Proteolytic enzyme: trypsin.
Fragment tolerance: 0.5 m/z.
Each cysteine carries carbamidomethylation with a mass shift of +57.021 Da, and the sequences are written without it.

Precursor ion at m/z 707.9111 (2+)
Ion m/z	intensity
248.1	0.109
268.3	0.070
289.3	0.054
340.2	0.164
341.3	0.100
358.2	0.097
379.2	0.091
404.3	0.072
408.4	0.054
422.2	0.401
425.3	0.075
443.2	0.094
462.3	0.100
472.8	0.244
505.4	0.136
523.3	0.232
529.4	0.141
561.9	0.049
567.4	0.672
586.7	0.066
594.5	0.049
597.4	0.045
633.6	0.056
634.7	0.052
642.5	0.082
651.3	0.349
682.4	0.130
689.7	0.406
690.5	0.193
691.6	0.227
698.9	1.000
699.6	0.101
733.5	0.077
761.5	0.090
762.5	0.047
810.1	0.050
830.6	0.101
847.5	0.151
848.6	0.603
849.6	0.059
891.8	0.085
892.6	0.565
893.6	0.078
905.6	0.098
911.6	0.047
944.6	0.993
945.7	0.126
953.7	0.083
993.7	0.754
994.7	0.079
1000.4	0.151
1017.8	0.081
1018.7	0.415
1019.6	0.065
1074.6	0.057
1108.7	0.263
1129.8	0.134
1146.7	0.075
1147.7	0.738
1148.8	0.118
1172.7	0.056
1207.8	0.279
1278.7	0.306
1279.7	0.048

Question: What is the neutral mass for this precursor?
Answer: The neutral mass is 1413.808 Da, from (m/z − 1.00728) × 2.

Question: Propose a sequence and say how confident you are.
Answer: K(+8)AVDTPIDGIEK(+8)L
Probability: 0.99
Close rivals: none found

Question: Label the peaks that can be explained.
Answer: y2 = 268.3 | b3-H2O = 289.3 | b4-H2O = 404.3 | b4 = 422.2 | b5-H2O = 505.4 | b5 = 523.3 | y5 = 567.4 | b12^2 = 642.5 | y6 = 682.4 | precursor-H2O^2 = 698.9 | b7 = 733.5 | b8-H2O = 830.6 | b8 = 848.6 | b8 iso1 = 849.6 | y8 = 892.6 | y8 iso1 = 893.6 | b9 = 905.6 | y9 = 993.7 | y9 iso1 = 994.7 | b10 = 1018.7 | b10 iso1 = 1019.6 | y10 = 1108.7 | b11 = 1147.7 | b11 iso1 = 1148.8 | y11 = 1207.8 | y12 = 1278.7 | y12 iso1 = 1279.7

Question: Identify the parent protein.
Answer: Uncharacterized protein (NWMN_0115, A0A0H3K6D1), residues 158 to 170.

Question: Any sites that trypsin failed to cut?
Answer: None.

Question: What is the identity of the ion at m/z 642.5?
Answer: The peak at m/z 642.5 belongs to b12^2, i.e. the first 12 residues (KAVDTPIDGIEK), charge 2+.